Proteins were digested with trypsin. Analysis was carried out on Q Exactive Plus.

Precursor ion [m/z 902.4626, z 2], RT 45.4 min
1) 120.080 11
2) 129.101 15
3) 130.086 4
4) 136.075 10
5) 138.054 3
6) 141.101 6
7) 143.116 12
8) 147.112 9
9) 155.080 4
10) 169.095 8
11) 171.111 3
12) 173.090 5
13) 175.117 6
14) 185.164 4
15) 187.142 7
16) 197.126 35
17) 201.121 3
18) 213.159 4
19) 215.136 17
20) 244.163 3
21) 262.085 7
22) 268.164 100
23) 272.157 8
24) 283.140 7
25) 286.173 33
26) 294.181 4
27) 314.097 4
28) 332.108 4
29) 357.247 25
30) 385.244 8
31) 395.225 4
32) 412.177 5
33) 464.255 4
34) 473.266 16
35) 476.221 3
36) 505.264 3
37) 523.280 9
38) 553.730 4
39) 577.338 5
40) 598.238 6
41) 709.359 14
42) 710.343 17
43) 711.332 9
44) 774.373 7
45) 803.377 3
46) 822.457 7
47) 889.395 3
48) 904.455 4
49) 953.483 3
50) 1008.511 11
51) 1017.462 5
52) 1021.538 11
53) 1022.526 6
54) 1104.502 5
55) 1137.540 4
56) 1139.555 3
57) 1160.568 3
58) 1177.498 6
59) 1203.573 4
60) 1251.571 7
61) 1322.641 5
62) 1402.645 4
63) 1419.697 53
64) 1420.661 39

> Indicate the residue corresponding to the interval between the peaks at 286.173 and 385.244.
The separation is 99.071, consistent with valine (V) at residue mass 99.068.

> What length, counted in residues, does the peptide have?
It has 17 residues.

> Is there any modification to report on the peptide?
No, there is none to report.

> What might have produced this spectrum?
ITAVPANEGEIWGATFK
Confidence: high, 90%
Other possibilities: none

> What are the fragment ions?
120.08 immonium F, 129.10 y1-H2O+, 130.09 y1-NH3+, 141.10 internal PA-CO, 143.12 internal AV-CO, 147.11 y1+, 155.08 internal TA-H2O, 169.10 internal PA, 171.11 internal AV, 173.09 internal TA, 187.14 a2+, 197.13 b2-H2O+, 215.14 b2+, 268.16 b3-H2O+, 272.16 internal TAV, 283.14 internal PAN, 286.17 b3+, 294.18 y2+, 357.25 a4+, 385.24 b4+, 395.23 y3+, 412.18 internal PANE, 505.26 y5-H2O+, 523.28 y5+, 598.24 internal PANEGE, 709.36 y6+, 710.34 y13++, 822.46 y7+, 1008.51 y9+, 1137.54 y10+, 1251.57 y11+, 1322.64 y12+, 1402.65 y13-NH3+, 1419.70 y13+

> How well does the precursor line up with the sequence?
Theoretical m/z 902.4674; mass error -5.3 ppm.

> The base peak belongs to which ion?
Peak at m/z 268.164, assigned b3-H2O+: the first 3 residues (ITA), charge 1+ after loss of water.